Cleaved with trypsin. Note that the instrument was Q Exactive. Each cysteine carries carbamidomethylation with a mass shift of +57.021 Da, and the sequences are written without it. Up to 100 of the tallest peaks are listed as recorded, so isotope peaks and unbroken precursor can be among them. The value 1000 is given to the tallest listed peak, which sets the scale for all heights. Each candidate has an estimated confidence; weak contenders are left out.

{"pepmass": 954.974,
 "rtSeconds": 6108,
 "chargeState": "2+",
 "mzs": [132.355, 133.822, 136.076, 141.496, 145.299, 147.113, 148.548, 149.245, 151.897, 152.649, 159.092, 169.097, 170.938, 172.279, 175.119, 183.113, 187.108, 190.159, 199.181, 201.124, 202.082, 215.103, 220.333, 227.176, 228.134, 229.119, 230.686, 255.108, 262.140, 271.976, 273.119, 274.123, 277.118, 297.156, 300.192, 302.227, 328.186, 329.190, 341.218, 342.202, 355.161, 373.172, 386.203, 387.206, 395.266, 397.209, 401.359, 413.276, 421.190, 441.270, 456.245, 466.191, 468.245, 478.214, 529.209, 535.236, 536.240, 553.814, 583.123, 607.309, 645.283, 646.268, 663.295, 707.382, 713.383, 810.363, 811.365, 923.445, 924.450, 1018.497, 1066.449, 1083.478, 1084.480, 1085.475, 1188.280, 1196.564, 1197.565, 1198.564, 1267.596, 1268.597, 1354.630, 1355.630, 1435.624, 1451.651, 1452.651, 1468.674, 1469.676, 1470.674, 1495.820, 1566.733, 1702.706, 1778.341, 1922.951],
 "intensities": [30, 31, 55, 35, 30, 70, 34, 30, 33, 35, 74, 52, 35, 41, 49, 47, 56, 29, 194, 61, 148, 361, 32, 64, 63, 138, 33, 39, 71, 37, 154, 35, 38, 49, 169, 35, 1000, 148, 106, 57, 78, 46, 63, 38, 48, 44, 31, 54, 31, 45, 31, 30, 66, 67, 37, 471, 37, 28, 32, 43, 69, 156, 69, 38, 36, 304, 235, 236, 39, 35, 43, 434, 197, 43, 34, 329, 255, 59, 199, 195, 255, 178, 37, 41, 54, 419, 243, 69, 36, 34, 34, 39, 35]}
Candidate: VDLINSALCIFQGSEDK
Certainty: secure
Molecular formula: C82H133N21O29S
Calculated monoisotopic mass: 1907.9299 Da
Matched intensity: 83%
Cleavages seen: 14 of 16
Order not fixed by the main ion series: V1-D2, S14-E15
Explained peaks:
328.186  b3
535.236  y5
1083.478  y9
1468.674  y13
215.103  b2
1196.564  y10
810.363  y7
1197.565  y10 13C
1354.630  y12
1469.676  y13 13C
923.445  y8
811.365  y7 13C
1267.596  y11
1084.480  y9 13C
1268.597  y11 13C
199.181  internal-LI-CO
1355.630  y12 13C
300.192  a3
646.268  y6-NH3
273.119  internal-NSA
329.190  b3 13C
202.082  internal-NS
229.119  internal-DL
341.218  internal-LIN
262.140  y2
147.113  y1
663.295  y6
645.283  y6-H2O
1470.674  y13 13C2
478.214  y4
227.176  internal-LI
386.203  internal-INSA
228.134  internal-IN
201.124  internal-DL-CO
1198.564  y10 13C2
342.202  internal-DLI
187.108  a2
1452.651  y13-NH3 13C
413.276  a4
373.172  y3-H2O
441.270  b4
1085.475  y9 13C2
1066.449  y9-NH3
1451.651  y13-NH3
255.108  internal-NSA-H2O
924.450  y8 13C
387.206  internal-LCI
536.240  y5 13C
713.383  b7
274.123  internal-LC
456.245  internal-DLIN
421.190  internal-CIF